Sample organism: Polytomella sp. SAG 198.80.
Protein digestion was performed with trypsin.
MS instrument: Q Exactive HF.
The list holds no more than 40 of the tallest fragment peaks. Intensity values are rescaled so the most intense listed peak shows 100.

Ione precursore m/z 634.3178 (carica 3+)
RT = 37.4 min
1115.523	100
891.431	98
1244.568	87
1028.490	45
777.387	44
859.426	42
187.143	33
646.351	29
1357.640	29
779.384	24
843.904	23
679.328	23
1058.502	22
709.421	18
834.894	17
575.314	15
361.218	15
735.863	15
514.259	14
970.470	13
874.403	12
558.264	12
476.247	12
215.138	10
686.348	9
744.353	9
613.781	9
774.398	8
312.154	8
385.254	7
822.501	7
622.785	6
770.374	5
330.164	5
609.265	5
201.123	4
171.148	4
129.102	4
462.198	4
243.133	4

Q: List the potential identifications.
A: TLESLLESHNMAVDVSR (0.99)

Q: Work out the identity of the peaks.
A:
  187.143 a2
  201.123 int(SL)
  215.138 b2
  243.133 int(LE)
  312.154 int(LES-H2O)
  330.164 int(LES)
  361.218 y3
  476.247 y4
  558.264 y10++
  575.314 y5
  613.781 y11-H2O++
  622.785 y11++
  646.351 y6
  679.328 y12++
  735.863 y13++
  770.374 y14-H2O++
  777.387 y7
  779.384 y14++
  834.894 y15-H2O++
  843.904 y15++
  874.403 y8-NH3
  891.431 y8
  1028.490 y9
  1115.523 y10
  1244.568 y11
  1357.640 y12

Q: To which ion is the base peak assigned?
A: It is y10 at m/z 1115.523: the last 10 residues (SHNMAVDVSR), charge 1+.

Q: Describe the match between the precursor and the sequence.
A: The calculated m/z comes out at 634.3193, for an error of -2.3 ppm.

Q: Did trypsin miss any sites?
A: There are none.